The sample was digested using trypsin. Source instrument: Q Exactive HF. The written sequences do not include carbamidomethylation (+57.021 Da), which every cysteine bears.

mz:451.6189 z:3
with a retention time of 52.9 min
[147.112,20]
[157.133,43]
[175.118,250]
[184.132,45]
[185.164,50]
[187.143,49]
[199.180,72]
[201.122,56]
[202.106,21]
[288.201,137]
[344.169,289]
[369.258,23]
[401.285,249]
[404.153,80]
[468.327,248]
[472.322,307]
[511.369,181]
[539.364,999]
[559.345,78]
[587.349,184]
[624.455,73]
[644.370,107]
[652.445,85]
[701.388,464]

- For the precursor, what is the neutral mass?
  The neutral mass is 1351.835 Da, from (m/z − 1.00728) × 3.

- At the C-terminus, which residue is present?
  Arginine, i.e. R.

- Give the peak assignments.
  y1	175.118
y2	288.201
y3	401.285
y4	472.322
y5	587.349
y6	644.370
y7	701.388
b3	369.258
b4	468.327
b5	539.364
b6	652.445
a5	511.369
a6	624.455

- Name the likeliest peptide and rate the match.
  RIVVALGGN[Deamidated]ALLR [99%]

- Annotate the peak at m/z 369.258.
  m/z 369.258 is labelled b3, which refers to the first 3 residues (RIV), charge 1+.

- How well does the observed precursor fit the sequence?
  Against the calculated m/z of 451.6173, the error is +3.6 ppm.